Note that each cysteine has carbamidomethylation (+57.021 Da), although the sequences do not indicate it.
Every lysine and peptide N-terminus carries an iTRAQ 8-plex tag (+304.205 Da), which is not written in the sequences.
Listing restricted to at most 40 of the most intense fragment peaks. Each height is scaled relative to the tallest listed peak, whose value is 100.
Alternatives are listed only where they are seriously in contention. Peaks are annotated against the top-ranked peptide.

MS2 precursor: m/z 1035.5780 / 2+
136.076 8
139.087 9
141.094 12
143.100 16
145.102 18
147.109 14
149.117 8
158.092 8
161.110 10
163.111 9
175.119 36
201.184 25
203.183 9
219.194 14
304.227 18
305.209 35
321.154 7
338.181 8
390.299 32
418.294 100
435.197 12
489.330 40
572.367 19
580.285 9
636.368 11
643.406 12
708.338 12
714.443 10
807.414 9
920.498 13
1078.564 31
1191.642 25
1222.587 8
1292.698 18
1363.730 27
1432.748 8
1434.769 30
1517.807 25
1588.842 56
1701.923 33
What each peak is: 418.294 b1 | 1588.842 y15-CH4SO | 489.330 b2 | 175.119 y1 | 390.299 a1 | 1078.564 y9 | 1434.769 y13 | 1363.730 y12 | 1191.642 y10 | 1517.807 y14-CH4SO | 572.367 b3-CH4SO | 1292.698 y11 | 920.498 y7 | 435.197 y3-NH3 | 708.338 y5 | 643.406 b4-CH4SO | 636.368 b3 | 714.443 b5-CH4SO | 580.285 y4 | 807.414 y6 | 136.076 imm. Y | 338.181 y2 | 158.092 y1-NH3 | 321.154 y2-NH3
Rank 1: IAM[+15.9949]AATLGTLVQQNYR
Probability: 0.90
Formula: C83[13C]7H152N25[15N]O27S
Mass error: +8.1 ppm
Share of listed intensity explained: 70%
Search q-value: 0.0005
Organism: Phaeodactylum tricornutum
Neutral mass: 2069.141 Da
Residues the ladder does not order: G8-T9, Q13-N14

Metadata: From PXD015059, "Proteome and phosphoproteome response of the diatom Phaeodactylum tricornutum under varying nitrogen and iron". The sample originates from Phaeodactylum tricornutum. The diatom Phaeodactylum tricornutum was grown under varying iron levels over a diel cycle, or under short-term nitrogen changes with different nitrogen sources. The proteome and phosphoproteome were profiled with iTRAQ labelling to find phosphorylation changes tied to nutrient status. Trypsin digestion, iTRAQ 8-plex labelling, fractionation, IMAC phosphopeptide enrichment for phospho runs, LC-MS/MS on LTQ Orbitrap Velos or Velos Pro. Digestion enzyme: trypsin. Instrument | LTQ Orbitrap Velos.